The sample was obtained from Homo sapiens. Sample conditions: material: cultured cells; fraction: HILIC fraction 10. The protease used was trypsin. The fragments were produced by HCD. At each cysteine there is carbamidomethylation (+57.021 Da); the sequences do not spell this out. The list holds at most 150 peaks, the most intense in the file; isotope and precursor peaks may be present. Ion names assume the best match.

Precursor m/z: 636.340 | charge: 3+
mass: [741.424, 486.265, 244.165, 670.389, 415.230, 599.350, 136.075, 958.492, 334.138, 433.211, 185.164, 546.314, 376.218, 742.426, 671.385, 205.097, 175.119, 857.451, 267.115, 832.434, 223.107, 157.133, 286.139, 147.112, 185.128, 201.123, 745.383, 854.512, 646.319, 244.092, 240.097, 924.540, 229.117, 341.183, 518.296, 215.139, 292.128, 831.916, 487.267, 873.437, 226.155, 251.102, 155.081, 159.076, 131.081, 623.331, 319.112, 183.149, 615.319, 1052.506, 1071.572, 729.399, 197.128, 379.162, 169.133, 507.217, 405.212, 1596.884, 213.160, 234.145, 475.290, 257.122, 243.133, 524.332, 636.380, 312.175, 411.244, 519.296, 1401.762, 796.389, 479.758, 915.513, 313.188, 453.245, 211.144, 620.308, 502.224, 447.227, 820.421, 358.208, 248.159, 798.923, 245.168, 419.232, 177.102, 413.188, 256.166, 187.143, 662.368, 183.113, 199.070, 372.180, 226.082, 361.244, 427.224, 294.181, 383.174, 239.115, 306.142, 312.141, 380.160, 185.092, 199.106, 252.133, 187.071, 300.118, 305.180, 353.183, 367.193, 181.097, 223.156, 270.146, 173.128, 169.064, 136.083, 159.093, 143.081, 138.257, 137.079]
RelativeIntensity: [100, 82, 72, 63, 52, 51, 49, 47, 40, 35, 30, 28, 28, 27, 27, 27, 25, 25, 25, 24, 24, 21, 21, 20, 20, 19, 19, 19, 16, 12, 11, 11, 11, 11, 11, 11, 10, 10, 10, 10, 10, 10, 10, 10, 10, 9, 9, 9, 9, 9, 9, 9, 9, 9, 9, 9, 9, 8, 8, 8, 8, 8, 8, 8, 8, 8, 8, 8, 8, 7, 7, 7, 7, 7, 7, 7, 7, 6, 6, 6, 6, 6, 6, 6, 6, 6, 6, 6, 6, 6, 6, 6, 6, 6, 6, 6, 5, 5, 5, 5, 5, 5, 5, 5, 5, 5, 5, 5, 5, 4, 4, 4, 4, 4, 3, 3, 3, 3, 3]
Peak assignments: imm Y = 136.075; imm Y+i = 137.079; internal AA = 143.081; y1 = 147.112; internal LA-CO = 157.133; internal GE-CO = 159.076; internal IS-CO = 173.128; a2 = 177.102; internal IS-H2O = 183.113; internal LA = 185.128; internal VI-CO = 185.164; internal GE = 187.071; internal IS = 201.123; b2 = 205.097; internal VI = 213.160; internal SY-CO = 223.107; y2-H2O = 226.155; internal EV = 229.117; y2 = 244.165; y2+i = 245.168; internal SY = 251.102; internal LAA = 256.166; internal QQ = 257.122; internal GEV = 286.139; internal YQ = 292.128; a3 = 306.142; internal QLA = 313.188; b3 = 334.138; y3-NH3 = 341.183; y3 = 358.208; internal SYQ = 379.162; a4 = 405.212; y4 = 415.230; b4 = 433.211; y5 = 486.265; y5+i = 487.267; internal SYQQ = 507.217; y6 = 599.350; b6-H2O = 615.319; y7 = 670.389; y8 = 741.424; y8+i = 742.426; b7 = 796.389; y9 = 854.512; b9 = 1052.506
Possible sequences:
* FGEVISYQQLAALAGNPK isolated at M+1 | 0.90
PTMs: none; Calculated mass: 1904.9996 Da; Matched intensity: 58%; Protein's organism: Homo sapiens